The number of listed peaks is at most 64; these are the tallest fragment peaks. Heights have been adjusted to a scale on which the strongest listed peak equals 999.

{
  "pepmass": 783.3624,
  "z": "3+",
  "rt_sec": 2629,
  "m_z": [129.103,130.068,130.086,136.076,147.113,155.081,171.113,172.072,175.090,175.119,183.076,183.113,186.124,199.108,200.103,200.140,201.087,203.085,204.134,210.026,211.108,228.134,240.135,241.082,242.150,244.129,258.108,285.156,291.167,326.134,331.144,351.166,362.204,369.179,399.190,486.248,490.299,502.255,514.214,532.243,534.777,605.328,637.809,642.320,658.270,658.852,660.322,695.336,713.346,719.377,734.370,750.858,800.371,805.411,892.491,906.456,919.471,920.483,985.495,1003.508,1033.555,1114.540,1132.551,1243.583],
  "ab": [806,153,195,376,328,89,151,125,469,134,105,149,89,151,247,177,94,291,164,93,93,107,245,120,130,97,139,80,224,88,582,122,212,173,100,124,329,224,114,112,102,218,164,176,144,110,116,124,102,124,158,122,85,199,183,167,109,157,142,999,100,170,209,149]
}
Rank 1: M(+15.99)AQVDDQGNLQEPTAEDKASGK 99%
Molecular formula: C94H154N28O40S
Theoretical neutral mass: 2347.0598 Da
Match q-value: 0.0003
Protein: Flagellar filament outer layer protein (flaA, Q73M00)
Ions assigned: 129.10 is y1-H2O | 130.09 is y1-NH3 | 147.11 is y1 | 155.08 is b2-CH4SO | 186.12 is y2-H2O | 204.13 is y2 | 285.16 is int GNL | 291.17 is y3 | 362.20 is y4 | 399.19 is int EPTA | 490.30 is y5 | 502.26 is y10^2 | 514.21 is int PTAED | 605.33 is y6 | 734.37 is y7 | 805.41 is y8 | 906.46 is y9 | 985.50 is y10-H2O | 1003.51 is y10 | 1114.54 is y11-H2O | 1132.55 is y11 | 1243.58 is y12-NH3

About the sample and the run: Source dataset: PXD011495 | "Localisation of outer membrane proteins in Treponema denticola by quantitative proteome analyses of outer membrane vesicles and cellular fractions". organism=Treponema denticola ATCC 35405. Recorded for this sample: strain: ATCC 35405. Digestion protease: trypsin. The fragmentation method was HCD, and the measurements were made on Q Exactive.